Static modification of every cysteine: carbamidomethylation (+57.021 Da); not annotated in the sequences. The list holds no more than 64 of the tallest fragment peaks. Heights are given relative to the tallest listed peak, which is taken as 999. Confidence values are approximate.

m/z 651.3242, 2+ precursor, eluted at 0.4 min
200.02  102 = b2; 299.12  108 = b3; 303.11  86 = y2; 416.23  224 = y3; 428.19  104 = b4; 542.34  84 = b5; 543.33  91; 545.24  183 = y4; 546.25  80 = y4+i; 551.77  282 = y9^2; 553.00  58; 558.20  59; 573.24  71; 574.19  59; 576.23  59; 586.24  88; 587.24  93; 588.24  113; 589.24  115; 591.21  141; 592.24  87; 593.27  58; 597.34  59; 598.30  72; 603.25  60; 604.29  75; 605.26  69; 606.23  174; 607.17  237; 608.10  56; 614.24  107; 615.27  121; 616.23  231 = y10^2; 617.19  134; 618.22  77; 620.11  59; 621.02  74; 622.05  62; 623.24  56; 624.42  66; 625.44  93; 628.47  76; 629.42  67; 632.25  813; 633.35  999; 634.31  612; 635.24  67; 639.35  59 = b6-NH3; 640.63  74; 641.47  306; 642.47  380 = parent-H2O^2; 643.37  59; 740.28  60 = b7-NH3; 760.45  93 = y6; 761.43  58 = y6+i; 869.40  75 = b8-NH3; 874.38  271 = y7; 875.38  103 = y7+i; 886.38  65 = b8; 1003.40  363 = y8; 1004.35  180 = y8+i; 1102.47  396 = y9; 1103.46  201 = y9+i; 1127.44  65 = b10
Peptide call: AQVENNTELQR [99%]
Molecular formula: C52H88N18O21
Precursor mass error: -2.5 ppm
Share of listed intensity explained: 40%
Cleavages seen: 9 of 10
Observed mass: 1300.634 Da

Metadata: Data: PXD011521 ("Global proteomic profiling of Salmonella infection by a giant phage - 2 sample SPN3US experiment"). The digest was prepared with trypsin. Instrument = LTQ Orbitrap Velos. Expect fragment mass errors of up to 0.5 m/z.